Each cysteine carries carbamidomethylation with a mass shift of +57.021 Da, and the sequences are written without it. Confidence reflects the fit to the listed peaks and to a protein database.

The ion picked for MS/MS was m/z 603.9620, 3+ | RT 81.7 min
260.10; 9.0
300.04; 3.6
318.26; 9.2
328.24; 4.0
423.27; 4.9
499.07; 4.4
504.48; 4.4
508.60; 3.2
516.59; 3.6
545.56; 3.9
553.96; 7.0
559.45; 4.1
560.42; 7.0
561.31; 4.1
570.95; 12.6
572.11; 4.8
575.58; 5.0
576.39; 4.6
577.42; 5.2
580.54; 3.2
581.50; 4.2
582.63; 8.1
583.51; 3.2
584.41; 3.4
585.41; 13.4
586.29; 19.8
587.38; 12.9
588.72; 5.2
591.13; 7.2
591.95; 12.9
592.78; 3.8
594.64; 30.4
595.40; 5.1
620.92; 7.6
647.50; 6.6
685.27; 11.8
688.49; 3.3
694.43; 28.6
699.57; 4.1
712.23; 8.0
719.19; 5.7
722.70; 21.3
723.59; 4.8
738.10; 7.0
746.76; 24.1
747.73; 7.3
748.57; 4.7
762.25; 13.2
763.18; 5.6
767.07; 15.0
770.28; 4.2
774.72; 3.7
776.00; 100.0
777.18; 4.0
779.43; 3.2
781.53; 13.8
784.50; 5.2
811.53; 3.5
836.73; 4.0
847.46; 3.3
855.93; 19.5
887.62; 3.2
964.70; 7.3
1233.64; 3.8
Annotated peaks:
318.26	y(2) +YK(+8.01)
784.50	y(6)
620.92	y(11)++
694.43	y(12)++ +F
776.00	y(13)++ +Y
855.93	y(14)++ +C
260.10	b(2) +VC
423.27	b(3) +Y
746.76	b(13)++
685.27	y(12)-H2O++
767.07	y(13)-H2O++
Call: VCYFTANGITHIDYK(+8.01)
Estimated probability: 0.75
Could also be: nothing close
Observed mass: 1808.864 Da

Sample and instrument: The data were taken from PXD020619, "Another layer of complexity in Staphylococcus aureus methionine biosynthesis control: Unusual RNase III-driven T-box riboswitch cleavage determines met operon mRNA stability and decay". The sample under study is from Staphylococcus aureus subsp. aureus str. Newman. The protease here was trypsin. The method of fragmentation was CID. Fragment tolerance: 0.5 m/z.